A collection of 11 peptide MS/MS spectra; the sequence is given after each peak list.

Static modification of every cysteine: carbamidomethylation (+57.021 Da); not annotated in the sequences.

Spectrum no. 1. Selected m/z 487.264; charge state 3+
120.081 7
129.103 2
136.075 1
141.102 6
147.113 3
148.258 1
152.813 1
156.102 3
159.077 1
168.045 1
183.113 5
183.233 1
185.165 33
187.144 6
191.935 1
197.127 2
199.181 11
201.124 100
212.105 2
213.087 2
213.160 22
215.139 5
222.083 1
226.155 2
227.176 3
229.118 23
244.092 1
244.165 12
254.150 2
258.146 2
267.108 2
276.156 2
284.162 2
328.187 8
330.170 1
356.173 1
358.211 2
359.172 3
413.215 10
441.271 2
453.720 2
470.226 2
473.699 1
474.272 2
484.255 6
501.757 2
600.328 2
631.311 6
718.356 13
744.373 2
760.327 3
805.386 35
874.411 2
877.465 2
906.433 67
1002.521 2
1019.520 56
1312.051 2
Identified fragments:
* 147.113 = y_1
* 276.156 = y_2
* 413.215 = y_3
* 484.255 = y_4
* 718.356 = y_6
* 805.386 = y_7
* 906.433 = y_8
* 453.720 = y_8^2
* 1019.520 = y_9
* 229.118 = b_2
* 328.187 = b_3
* 441.271 = b_4
* 129.103 = y_1-H2O
* 258.146 = y_2-H2O
* 201.124 = a_2
* 185.165 = int. IV-CO
* 187.144 = int. LT-CO
* 197.127 = int. LT-H2O
* 199.181 = int. IL-CO
* 213.160 = int. IV
* 215.139 = int. LT
* 227.176 = int. IL
* 267.108 = int. HE
* 356.173 = int. FAH
* 120.081 = imm. F
Proposed peptides: {"DIVILTSSFAHEK": 0.99}
Chemical formula: C66H106N16O21
Explained intensity: 84%
Precursor neutral mass: 1458.770 Da

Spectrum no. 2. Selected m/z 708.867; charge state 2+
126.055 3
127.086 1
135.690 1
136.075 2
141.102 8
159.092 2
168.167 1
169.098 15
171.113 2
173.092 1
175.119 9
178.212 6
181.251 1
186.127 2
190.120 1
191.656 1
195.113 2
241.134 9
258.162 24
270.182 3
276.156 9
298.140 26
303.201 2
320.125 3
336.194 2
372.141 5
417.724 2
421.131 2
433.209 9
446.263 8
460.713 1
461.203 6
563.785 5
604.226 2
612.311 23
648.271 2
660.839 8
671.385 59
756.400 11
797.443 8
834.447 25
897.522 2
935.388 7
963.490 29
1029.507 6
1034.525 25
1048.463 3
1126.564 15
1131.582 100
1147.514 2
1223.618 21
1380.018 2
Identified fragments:
* 175.119 = y_1
* 671.385 = y_6
* 336.194 = y_6^2
* 834.447 = y_7
* 417.724 = y_7^2
* 963.490 = y_8
* 1034.525 = y_9
* 1131.582 = y_10
* 258.162 = a_2
* 141.102 = int. PA-CO
* 169.098 = int. PA
* 298.140 = int. PAE
* 461.203 = int. PAEY
* 136.075 = imm. Y
* 159.092 = imm. W
Proposed peptides: {"WVPAEYPASIQR": 0.99}
Chemical formula: C66H97N17O18
Explained intensity: 63%
Precursor neutral mass: 1415.719 Da

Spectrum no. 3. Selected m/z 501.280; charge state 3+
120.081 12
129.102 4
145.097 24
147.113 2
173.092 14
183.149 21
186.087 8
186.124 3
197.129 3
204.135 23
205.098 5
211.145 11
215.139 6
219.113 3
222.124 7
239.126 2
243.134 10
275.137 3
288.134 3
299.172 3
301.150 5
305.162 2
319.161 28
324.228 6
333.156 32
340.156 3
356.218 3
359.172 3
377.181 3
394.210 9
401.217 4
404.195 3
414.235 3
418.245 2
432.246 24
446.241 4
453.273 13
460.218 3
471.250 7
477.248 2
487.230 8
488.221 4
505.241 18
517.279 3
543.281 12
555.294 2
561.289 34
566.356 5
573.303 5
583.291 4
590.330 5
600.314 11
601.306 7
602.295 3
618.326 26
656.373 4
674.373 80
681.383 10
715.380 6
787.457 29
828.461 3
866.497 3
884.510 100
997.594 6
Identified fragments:
* 147.113 = y_1
* 204.135 = y_2
* 319.161 = y_3
* 432.246 = y_4
* 561.289 = y_5
* 674.373 = y_6
* 787.457 = y_7
* 884.510 = y_8
* 997.594 = y_9
* 173.092 = b_2
* 377.181 = b_4
* 505.241 = b_5
* 618.326 = b_6
* 715.380 = b_7
* 828.461 = b_8
* 129.102 = y_1-H2O
* 186.124 = y_2-H2O
* 301.150 = y_3-H2O
* 414.235 = y_4-H2O
* 543.281 = y_5-H2O
* 866.497 = y_8-H2O
* 359.172 = b_4-H2O
* 487.230 = b_5-H2O
* 600.314 = b_6-H2O
* 145.097 = a_2
* 477.248 = a_5
* 590.330 = a_6
* 183.149 = int. LP-CO
* 186.087 = int. GQ
* 205.098 = int. FG
* 211.145 = int. LP
* 215.139 = int. LE-CO
* 219.113 = int. AF
* 243.134 = int. LE
* 299.172 = int. GQL
* 324.228 = int. LPI
* 333.156 = int. FGQ
* 356.218 = int. ILE
* 404.195 = int. AFGQ
* 446.241 = int. FGQL
* 453.273 = int. PILE
* 566.356 = int. PILEI
* 681.383 = int. PILEID
* 120.081 = imm. F
Proposed peptides: {"TAFGQLPILEIDGK": 0.99}
Chemical formula: C69H112N16O21
Explained intensity: 89%
Precursor neutral mass: 1500.818 Da

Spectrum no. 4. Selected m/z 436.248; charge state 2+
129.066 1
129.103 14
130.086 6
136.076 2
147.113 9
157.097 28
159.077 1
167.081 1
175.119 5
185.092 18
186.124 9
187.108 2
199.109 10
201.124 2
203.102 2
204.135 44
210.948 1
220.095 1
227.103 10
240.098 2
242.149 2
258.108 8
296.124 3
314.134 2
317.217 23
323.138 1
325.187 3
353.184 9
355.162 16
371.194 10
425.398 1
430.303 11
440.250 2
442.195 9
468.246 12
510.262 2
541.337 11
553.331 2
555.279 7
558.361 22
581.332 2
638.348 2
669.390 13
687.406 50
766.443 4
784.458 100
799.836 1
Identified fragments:
* 147.113 = y_1
* 204.135 = y_2
* 317.217 = y_3
* 430.303 = y_4
* 558.361 = y_5
* 687.406 = y_6
* 784.458 = y_7
* 185.092 = b_2
* 314.134 = b_3
* 442.195 = b_4
* 555.279 = b_5
* 129.103 = y_1-H2O
* 130.086 = y_1-NH3
* 186.124 = y_2-H2O
* 187.108 = y_2-NH3
* 541.337 = y_5-NH3
* 669.390 = y_6-H2O
* 766.443 = y_7-H2O
* 167.081 = b_2-H2O
* 296.124 = b_3-H2O
* 157.097 = a_2
* 199.109 = int. PE-CO
* 227.103 = int. PE
* 240.098 = int. EQ-H2O
* 242.149 = int. QL
* 258.108 = int. EQ
* 353.184 = int. EQL-H2O
* 355.162 = int. PEQ
* 371.194 = int. EQL
* 468.246 = int. PEQL
* 581.332 = int. PEQLI
* 638.348 = int. PEQLIG
Proposed peptides: {"SPEQLIGK": 0.99}
Chemical formula: C38H66N10O13
Explained intensity: 94%
Precursor neutral mass: 870.481 Da

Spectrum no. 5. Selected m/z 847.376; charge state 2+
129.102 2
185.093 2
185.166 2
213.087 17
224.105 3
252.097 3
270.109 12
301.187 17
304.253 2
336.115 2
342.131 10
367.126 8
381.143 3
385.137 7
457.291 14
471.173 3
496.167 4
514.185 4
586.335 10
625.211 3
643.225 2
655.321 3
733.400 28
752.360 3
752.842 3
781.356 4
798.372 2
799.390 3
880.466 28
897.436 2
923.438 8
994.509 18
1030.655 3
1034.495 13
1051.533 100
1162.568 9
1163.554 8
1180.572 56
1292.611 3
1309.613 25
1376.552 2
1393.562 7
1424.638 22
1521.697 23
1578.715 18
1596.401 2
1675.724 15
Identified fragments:
* 301.187 = y_3
* 457.291 = y_4
* 586.335 = y_5
* 733.400 = y_6
* 880.466 = y_7
* 994.509 = y_8
* 1051.533 = y_9
* 1180.572 = y_10
* 1309.613 = y_11
* 655.321 = y_11^2
* 1424.638 = y_12
* 1521.697 = y_13
* 1578.715 = y_14
* 270.109 = b_3
* 385.137 = b_4
* 514.185 = b_5
* 643.225 = b_6
* 1393.562 = b_12
* 129.102 = y_1-H2O
* 1034.495 = y_9-NH3
* 1162.568 = y_10-H2O
* 1163.554 = y_10-NH3
* 1292.611 = y_11-NH3
* 752.360 = y_13-H2O^2
* 752.842 = y_13-NH3^2
* 781.356 = y_14-NH3^2
* 252.097 = b_3-H2O
* 367.126 = b_4-H2O
* 496.167 = b_5-H2O
* 625.211 = b_6-H2O
* 1376.552 = b_12-NH3
* 185.093 = int. PD-CO
* 213.087 = int. PD
* 342.131 = int. PDE
* 471.173 = int. PDEE
Proposed peptides: {"DGPDEEGNFFERPGK": 0.99}
Chemical formula: C73H104N20O27
Explained intensity: 91%
Precursor neutral mass: 1692.737 Da

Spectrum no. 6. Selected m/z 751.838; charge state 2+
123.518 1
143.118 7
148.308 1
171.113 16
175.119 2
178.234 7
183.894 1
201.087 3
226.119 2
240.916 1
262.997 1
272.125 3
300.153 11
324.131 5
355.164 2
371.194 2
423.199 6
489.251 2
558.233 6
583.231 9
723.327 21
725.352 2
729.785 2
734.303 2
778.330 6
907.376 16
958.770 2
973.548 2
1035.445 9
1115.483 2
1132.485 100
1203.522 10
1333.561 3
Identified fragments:
* 175.119 = y_1
* 489.251 = y_3
* 778.330 = y_5
* 907.376 = y_6
* 1035.445 = y_7
* 1132.485 = y_8
* 1203.522 = y_9
* 171.113 = b_2
* 300.153 = b_3
* 371.194 = b_4
* 725.352 = b_7
* 558.233 = y_8-NH3^2
* 143.118 = a_2
* 201.087 = int. AE
* 226.119 = int. PQ
* 272.125 = int. AEA
* 355.164 = int. PQE
Proposed peptides: {"VAEAPQECEWQR": 0.99}
Chemical formula: C63H95N19O22S
Explained intensity: 75%
Precursor neutral mass: 1501.661 Da

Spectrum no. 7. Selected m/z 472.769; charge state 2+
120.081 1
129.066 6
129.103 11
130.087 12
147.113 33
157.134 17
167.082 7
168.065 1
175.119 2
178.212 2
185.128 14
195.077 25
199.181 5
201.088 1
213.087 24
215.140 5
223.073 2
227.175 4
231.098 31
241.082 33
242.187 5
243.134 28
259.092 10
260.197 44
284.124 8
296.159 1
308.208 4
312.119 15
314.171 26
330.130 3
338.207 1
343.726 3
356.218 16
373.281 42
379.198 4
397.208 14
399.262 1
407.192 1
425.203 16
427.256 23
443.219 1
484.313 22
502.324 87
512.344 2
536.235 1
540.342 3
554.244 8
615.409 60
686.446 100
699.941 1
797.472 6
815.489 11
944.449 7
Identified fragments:
* 147.113 = y_1
* 260.197 = y_2
* 373.281 = y_3
* 502.324 = y_4
* 615.409 = y_5
* 308.208 = y_5^2
* 686.446 = y_6
* 343.726 = y_6^2
* 815.489 = y_7
* 259.092 = b_2
* 330.130 = b_3
* 129.103 = y_1-H2O
* 130.087 = y_1-NH3
* 242.187 = y_2-H2O
* 484.313 = y_4-H2O
* 797.472 = y_7-H2O
* 241.082 = b_2-H2O
* 312.119 = b_3-H2O
* 425.203 = b_4-H2O
* 554.244 = b_5-H2O
* 231.098 = a_2
* 157.134 = int. AL-CO
* 185.128 = int. AL
* 199.181 = int. LL-CO
* 201.088 = int. EA
* 215.140 = int. LE-CO
* 227.175 = int. LL
* 243.134 = int. LE
* 296.159 = int. EAL-H2O
* 314.171 = int. EAL
* 338.207 = int. LEL-H2O
* 356.218 = int. LEL
* 427.256 = int. ALEL
Proposed peptides: {"EEALELLK": 0.99}
Chemical formula: C42H73N9O15
Explained intensity: 86%
Precursor neutral mass: 943.523 Da

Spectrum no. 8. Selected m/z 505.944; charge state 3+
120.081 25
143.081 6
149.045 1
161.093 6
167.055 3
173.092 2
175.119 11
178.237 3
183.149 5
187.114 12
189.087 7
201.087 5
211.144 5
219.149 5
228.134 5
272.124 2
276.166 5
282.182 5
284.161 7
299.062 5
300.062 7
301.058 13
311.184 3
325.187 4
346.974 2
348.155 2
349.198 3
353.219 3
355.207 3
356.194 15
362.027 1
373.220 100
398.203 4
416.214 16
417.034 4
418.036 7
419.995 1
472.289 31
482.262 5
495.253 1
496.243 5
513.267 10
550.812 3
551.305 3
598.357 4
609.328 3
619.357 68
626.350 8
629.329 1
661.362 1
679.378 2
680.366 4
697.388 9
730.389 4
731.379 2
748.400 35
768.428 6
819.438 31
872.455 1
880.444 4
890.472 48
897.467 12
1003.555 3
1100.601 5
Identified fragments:
* 175.119 = y_1
* 276.166 = y_2
* 373.220 = y_3
* 187.114 = y_3^2
* 472.289 = y_4
* 619.357 = y_5
* 748.400 = y_6
* 819.438 = y_7
* 890.472 = y_8
* 1003.555 = y_9
* 1100.601 = y_10
* 550.812 = y_10^2
* 189.087 = b_2
* 416.214 = b_4
* 513.267 = b_5
* 626.350 = b_6
* 697.388 = b_7
* 768.428 = b_8
* 897.467 = b_9
* 355.207 = y_3-H2O
* 356.194 = y_3-NH3
* 228.134 = y_4-NH3^2
* 730.389 = y_6-H2O
* 731.379 = y_6-NH3
* 872.455 = y_8-H2O
* 284.161 = b_3-H2O
* 398.203 = b_4-H2O
* 495.253 = b_5-H2O
* 496.243 = b_5-NH3
* 609.328 = b_6-NH3
* 679.378 = b_7-H2O
* 680.366 = b_7-NH3
* 880.444 = b_9-NH3
* 161.093 = a_2
* 598.357 = a_6
* 143.081 = int. AA
* 173.092 = int. AE-CO
* 183.149 = int. PL-CO
* 201.087 = int. AE
* 211.144 = int. PL
* 272.124 = int. AAE
* 282.182 = int. PLA
* 325.187 = int. LNP
* 348.155 = int. AEF
* 353.219 = int. PLAA
* 482.262 = int. PLAAE
* 629.329 = int. PLAAEF
* 120.081 = imm. F
Proposed peptides: {"STLNPLAAEFVPTR": 0.99}
Chemical formula: C68H110N18O21
Explained intensity: 90%
Precursor neutral mass: 1514.810 Da

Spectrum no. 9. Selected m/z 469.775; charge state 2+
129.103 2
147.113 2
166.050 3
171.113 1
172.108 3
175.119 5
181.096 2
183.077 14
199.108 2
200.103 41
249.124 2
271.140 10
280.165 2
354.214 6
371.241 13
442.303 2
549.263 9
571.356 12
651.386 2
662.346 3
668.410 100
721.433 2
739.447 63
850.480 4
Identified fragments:
* 175.119 = y_1
* 371.241 = y_3
* 571.356 = y_5
* 668.410 = y_6
* 739.447 = y_7
* 200.103 = b_2
* 271.140 = b_3
* 354.214 = y_3-NH3
* 651.386 = y_6-NH3
* 721.433 = y_7-H2O
* 850.480 = y_8-NH3
* 183.077 = b_2-NH3
* 172.108 = a_2
* 171.113 = int. PT-CO
* 181.096 = int. PT-H2O
* 199.108 = int. PT
Proposed peptides: {"AQAPTVPVR": 0.99}
Chemical formula: C41H71N13O12
Explained intensity: 92%
Precursor neutral mass: 937.535 Da

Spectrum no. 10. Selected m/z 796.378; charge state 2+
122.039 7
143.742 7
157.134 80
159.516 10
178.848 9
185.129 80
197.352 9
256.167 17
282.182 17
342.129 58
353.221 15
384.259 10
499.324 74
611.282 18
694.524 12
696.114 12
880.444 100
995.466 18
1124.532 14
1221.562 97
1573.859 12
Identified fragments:
* 880.444 = y_8
* 995.466 = y_9
* 1124.532 = y_10
* 1221.562 = y_11
* 611.282 = y_11^2
* 185.129 = b_2
* 256.167 = b_3
* 157.134 = a_2
* 342.129 = int. DPE
Proposed peptides: {"ALADPEDPYDTVTGK": 0.90}
Chemical formula: C69H106N16O27
Explained intensity: 71%
Precursor neutral mass: 1590.741 Da

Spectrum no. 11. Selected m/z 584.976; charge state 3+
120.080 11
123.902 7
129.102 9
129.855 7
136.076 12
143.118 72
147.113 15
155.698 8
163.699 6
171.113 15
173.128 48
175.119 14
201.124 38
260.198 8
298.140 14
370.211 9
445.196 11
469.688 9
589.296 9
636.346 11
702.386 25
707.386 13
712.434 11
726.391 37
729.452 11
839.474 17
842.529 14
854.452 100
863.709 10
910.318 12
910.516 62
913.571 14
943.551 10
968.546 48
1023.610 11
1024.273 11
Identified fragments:
* 147.113 = y_1
* 260.198 = y_2
* 726.391 = y_6
* 839.474 = y_7
* 910.516 = y_8
* 1023.610 = y_9
* 171.113 = b_2
* 129.102 = y_1-H2O
* 143.118 = a_2
* 445.196 = int. DSLE
Proposed peptides: {"GLDSLEDIALNTNHIK": 0.90}
Chemical formula: C75H125N21O27
Explained intensity: 35%
Precursor neutral mass: 1751.906 Da

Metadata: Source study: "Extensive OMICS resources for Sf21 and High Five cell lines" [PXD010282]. The study covers Spodoptera frugiperda and Trichoplusia ni. Proteolytic enzyme: trypsin. Charge deconvolution was applied to those fragments whose charge was readable.